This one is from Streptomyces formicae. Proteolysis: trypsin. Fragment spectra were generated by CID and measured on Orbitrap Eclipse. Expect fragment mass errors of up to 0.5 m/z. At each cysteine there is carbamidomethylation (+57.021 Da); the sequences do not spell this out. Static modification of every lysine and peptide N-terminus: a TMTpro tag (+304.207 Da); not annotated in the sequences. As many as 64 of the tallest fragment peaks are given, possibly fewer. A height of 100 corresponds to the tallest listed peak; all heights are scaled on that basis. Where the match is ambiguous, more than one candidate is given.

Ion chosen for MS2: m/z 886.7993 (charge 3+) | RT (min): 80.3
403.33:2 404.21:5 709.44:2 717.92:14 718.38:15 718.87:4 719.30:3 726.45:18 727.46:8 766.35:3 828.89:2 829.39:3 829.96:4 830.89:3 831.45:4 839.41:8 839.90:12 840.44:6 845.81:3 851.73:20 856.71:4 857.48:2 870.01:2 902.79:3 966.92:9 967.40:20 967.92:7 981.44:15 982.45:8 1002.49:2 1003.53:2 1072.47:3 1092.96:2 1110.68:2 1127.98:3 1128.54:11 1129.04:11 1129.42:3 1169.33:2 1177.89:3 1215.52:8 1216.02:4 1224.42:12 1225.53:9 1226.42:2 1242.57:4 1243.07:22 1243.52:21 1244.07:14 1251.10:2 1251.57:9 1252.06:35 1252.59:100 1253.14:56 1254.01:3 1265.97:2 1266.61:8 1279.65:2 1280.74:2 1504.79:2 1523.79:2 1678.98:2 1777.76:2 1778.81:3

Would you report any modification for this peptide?
The answer is no.

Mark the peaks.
{"403.33": "y3 +LDR", "726.45": "y6 +PLL", "1002.49": "y8 +FE", "718.38": "y9(2+) +K", "839.90": "y11(2+) +QD", "1127.98": "y16(2+)", "404.21": "b1 +V", "981.44": "b6", "1224.42": "b8 +QD", "828.89": "b9(2+) +K", "902.79": "b10(2+) +F", "967.40": "b11(2+) +E", "1129.04": "b14(2+) +PLL", "1243.07": "b16(2+) +LD", "727.46": "y6 iso1", "982.45": "b6 iso1", "1003.53": "y8 iso1", "1225.53": "b8 iso1"}

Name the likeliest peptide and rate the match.
VACACDQDKFEPLLLDR
Certainty: firm

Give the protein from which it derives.
Monooxygenase (KY5_6676, A0A291QJQ1), residues 108 to 124.